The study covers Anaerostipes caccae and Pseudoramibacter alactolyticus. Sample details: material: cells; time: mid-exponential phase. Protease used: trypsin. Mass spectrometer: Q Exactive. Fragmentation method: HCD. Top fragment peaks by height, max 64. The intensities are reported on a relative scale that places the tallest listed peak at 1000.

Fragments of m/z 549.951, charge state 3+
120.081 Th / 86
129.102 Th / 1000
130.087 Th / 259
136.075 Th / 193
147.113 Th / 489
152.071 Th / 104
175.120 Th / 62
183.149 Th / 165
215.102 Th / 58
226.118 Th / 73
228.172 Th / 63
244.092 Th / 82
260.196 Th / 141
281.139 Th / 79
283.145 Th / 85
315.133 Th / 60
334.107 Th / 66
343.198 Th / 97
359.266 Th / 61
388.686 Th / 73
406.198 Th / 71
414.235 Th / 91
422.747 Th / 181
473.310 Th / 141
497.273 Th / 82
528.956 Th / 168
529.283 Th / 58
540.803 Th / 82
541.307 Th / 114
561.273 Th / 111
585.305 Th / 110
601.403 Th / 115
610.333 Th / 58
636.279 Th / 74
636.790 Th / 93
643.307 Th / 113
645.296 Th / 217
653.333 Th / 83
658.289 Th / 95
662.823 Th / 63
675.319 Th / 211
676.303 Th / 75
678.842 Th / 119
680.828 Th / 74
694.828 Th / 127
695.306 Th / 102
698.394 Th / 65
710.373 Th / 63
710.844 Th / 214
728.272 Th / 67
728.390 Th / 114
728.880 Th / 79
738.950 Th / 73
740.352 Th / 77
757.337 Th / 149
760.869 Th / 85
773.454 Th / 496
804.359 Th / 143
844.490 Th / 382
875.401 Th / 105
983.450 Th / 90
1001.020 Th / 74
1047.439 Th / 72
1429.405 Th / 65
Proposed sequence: KVDAM(ox)NEAGDKNVIK (near certain)
Monoisotopic mass: 1646.8298 Da
Bond coverage: 12 of 14
Species: Anaerostipes caccae
Observed mass: 1646.831 Da
Order not shown by the fragments: K1-V2, G9-D10
Ion assignments: 129.102 [y1-H2O], 773.454 [y7], 147.113 [y1], 844.490 [y8], 130.087 [y1-NH3], 645.296 [b12^2], 710.844 [y13^2], 675.319 [b6], 422.747 [y8^2], 804.359 [b7], 260.196 [y2], 473.310 [y4], 694.828 [b13^2], 678.842 [y13-CH4SO^2], 601.403 [y5], 561.273 [b5], 875.401 [b8], 343.198 [b3], 658.289 [b6-NH3], 636.790 [b12-NH3^2], 414.235 [b4], 983.450 [b10-CH4SO], 653.333 [y12^2], 244.092 [internal NE], 497.273 [b5-CH4SO], 281.139 [b5^2], 636.279 [b12-H2O^2], 1047.439 [b10], 334.107 [internal DAM(ox)], 228.172 [b2], 359.266 [y3], 315.133 [internal NEA], 215.102 [internal VD]